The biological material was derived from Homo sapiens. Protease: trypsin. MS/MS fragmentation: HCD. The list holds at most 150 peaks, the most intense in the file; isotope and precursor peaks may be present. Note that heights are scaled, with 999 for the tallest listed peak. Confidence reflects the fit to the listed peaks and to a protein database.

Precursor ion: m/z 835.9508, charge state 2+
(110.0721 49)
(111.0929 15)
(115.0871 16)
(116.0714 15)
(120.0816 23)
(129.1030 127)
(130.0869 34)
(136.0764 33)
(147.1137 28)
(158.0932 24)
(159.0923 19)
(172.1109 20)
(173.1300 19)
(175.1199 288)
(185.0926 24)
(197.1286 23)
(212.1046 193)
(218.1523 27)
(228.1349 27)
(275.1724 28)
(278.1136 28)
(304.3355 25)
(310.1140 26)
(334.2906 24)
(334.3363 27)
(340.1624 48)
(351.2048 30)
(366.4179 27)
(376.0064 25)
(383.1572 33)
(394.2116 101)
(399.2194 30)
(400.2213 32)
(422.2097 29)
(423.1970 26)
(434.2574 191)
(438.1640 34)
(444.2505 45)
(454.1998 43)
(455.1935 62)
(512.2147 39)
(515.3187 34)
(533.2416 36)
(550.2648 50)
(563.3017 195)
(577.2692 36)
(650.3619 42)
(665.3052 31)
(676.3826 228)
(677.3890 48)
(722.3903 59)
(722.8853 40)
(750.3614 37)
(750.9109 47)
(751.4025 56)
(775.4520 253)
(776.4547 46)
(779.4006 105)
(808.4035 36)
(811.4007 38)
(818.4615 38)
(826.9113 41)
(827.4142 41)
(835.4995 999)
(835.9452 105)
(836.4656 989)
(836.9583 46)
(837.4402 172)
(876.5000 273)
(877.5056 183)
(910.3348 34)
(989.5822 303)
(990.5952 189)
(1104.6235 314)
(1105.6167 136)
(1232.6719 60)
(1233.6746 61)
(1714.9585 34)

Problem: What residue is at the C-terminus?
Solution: It is arginine (R).

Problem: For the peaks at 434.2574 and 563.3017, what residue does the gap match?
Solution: With a residue mass of 129.0426, glutamate (E) matches the gap of 129.0443.

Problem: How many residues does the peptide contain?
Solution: A total of 15 residues.

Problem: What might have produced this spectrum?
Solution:
  LGGPNQDLTVLEMKR, probability 99%

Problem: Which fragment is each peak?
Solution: 1104.6235 (y(9)), 989.5822 (y(8)), 175.1199 (y(1)), 876.5000 (y(7)), 775.4520 (y(6)), 676.3826 (y(5)), 563.3017 (y(4)), 212.1046 (internal-PN), 434.2574 (y(3)), 877.5056 (y(7) M+1), 779.4006 (y(14)^2), 455.1935 (internal-PNQD), 1233.6746 (y(10) M+1), 1232.6719 (y(10)), 722.3903 (y(12)^2), 550.2648 (b(6)-NH3), 340.1624 (internal-PNQ), 677.3890 (y(5) M+1), 776.4547 (y(6) M+1), 722.8853 (y(12)^2 M+1), 422.2097 (b(5)-NH3), 228.1349 (b(3)), 158.0932 (y(1)-NH3)